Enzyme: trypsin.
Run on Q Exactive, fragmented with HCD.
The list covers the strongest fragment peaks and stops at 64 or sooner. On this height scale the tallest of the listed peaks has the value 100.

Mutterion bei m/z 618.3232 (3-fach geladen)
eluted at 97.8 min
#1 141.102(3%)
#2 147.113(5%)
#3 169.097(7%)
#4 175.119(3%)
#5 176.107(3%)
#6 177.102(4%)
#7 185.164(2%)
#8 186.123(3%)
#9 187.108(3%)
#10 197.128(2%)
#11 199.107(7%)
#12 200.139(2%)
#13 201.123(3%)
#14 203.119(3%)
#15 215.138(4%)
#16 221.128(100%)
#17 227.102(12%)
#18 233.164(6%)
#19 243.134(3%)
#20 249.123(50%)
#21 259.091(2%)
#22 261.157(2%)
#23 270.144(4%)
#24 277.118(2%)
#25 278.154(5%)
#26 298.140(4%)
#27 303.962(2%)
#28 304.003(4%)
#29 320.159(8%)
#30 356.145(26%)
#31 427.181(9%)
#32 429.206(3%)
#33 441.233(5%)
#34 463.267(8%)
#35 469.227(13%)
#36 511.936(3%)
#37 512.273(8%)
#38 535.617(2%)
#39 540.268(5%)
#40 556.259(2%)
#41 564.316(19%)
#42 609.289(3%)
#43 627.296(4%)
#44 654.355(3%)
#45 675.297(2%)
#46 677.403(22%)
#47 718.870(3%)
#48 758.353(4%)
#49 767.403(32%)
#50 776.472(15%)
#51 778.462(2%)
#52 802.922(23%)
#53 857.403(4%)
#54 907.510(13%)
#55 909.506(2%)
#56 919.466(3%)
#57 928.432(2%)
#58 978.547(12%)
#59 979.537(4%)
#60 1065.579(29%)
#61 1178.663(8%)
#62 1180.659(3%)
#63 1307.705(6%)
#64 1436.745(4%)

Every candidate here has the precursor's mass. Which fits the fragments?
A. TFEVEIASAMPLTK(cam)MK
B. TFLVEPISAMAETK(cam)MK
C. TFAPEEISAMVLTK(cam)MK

Candidate C.

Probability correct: 90%
Assigned peaks:
- 141.102: internal-AP-CO
- 147.113: y1
- 169.097: internal-AP
- 197.128: internal-LT-H2O
- 199.107: internal-PE-CO
- 201.123: internal-IS
- 215.138: internal-LT
- 221.128: a2
- 227.102: internal-PE
- 243.134: internal-EI
- 249.123: b2
- 259.091: internal-EE
- 278.154: y2
- 298.140: internal-APE
- 320.159: b3
- 356.145: internal-PEE
- 427.181: internal-APEE
- 463.267: y3
- 469.227: internal-PEEI
- 511.936: y13³⁺
- 535.617: y14³⁺
- 556.259: internal-PEEIS
- 564.316: y4
- 627.296: internal-PEEISA
- 654.355: y11²⁺
- 675.297: b6
- 677.403: y5
- 718.870: y12²⁺
- 767.403: y13²⁺
- 776.472: y6
- 802.922: y14²⁺
- 857.403: b8-H2O
- 907.510: y7
- 928.432: b9-H2O
- 978.547: y8
- 1065.579: y9
- 1178.663: y10
- 1307.705: y11
- 1436.745: y12